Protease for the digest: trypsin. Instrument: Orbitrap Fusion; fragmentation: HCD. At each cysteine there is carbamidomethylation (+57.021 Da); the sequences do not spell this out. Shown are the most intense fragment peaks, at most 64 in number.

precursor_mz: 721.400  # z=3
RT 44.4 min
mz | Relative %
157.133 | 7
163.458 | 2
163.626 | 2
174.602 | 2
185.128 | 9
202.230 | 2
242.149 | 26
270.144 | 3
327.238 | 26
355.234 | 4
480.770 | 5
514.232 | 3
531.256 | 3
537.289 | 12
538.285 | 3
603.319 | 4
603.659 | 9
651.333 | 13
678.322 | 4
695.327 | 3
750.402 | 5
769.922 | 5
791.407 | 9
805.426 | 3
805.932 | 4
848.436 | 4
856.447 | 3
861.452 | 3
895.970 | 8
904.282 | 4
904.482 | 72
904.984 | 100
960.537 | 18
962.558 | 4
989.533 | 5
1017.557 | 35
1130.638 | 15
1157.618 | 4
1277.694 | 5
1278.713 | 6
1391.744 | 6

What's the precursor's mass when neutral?
In daltons, 2161.178, from (m/z − 1.00728) × 3.

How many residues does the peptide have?
A total of 21 residues.

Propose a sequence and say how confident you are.
ALGIPTAFNFLGPLVNPGHAR, probability 99%

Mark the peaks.
537.289	y5
651.333	y6
750.402	y7
960.537	y9
480.770	y9²⁺
1017.557	y10
1130.638	y11
1277.694	y12
1391.744	y13
769.922	y14²⁺
805.426	y15²⁺
904.482	y17²⁺
989.533	y19²⁺
185.128	b2
242.149	b3
355.234	b4
895.970	y17-NH3²⁺
157.133	a2
327.238	a4
270.144	PTA internal
531.256	PTAFN internal
678.322	PTAFNF internal
805.932	y15²⁺ M+1
904.984	y17²⁺ M+1

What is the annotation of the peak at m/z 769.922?
m/z 769.922 is identified as y14²⁺, representing the last 14 residues (FNFLGPLVNPGHAR), charge 2+.

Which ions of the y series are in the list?
y5, y6, y7, y9, y10, y11, y12, y13, y14, y15, y17 and y19.